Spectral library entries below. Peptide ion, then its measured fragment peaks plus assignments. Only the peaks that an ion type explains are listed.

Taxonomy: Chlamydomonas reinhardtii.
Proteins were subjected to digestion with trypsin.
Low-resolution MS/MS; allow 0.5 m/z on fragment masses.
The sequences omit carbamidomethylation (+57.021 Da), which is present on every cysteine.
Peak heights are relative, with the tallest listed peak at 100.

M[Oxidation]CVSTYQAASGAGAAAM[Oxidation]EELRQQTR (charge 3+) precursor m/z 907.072
308.03	6	b2
407.18	11	b3
408.21	3	b3 iso1
758.38	2	b6
846.64	9	y16 2+
882.22	17	y17 2+
886.39	20	b7
981.40	14	y19 2+
1007.61	53	b20-H2O 2+
1063.38	25	y20 2+
1113.85	19	y21 2+
1157.45	100	y22 2+
1206.98	24	y23 2+
Confidence: 0.99

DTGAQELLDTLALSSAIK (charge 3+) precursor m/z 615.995
217.07	5	b2
260.26	5	y2
331.30	9	y3
345.17	10	b4
418.28	42	y4
419.41	8	y4 iso1
452.49	3	y9 2+
472.35	3	b9 2+
473.25	5	b5
505.31	58	y5
506.27	13	y5 iso1
513.86	11	b10-H2O 2+
522.97	21	b10 2+
570.32	81	b11-H2O 2+
579.27	35	b11 2+
602.39	6	b6
606.05	13	b12-H2O 2+
671.50	51	b13 2+
687.54	5	y13 2+
689.47	100	y7
690.44	35	y7 iso1
706.00	10	b14-H2O 2+
715.09	53	b14 2+
749.54	10	b15-H2O 2+
785.05	47	b16-H2O 2+
794.21	25	b16 2+
802.55	11	y8
803.54	4	y8 iso1
815.78	21	y16 2+
828.50	14	b8
829.48	4	b8 iso1
850.63	83	b17 2+
943.45	6	b9
1018.65	4	y10
1026.59	14	b10-H2O
1027.55	8	b10-H2O iso1
1044.57	30	b10
1045.51	9	b10 iso1
1228.70	12	b12
1229.68	8	b12 iso1
Confidence: 0.99

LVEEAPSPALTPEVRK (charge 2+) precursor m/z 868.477
402.29	6	y3
542.29	9	b5
598.06	16	y11 2+
628.40	36	y5
629.55	8	y5 iso1
633.52	15	y12 2+
698.10	15	y13 2+
726.40	5	b7
729.50	27	y6
730.50	11	y6 iso1
753.63	13	y14-H2O 2+
842.50	10	y7
1007.60	10	b10
1008.68	5	b10 iso1
1010.67	21	y9
1011.68	15	y9 iso1
1097.72	6	y10
1108.60	7	b11
1194.76	100	y11
1195.78	83	y11 iso1
1265.84	12	y12
1266.83	10	y12 iso1
Confidence: 0.99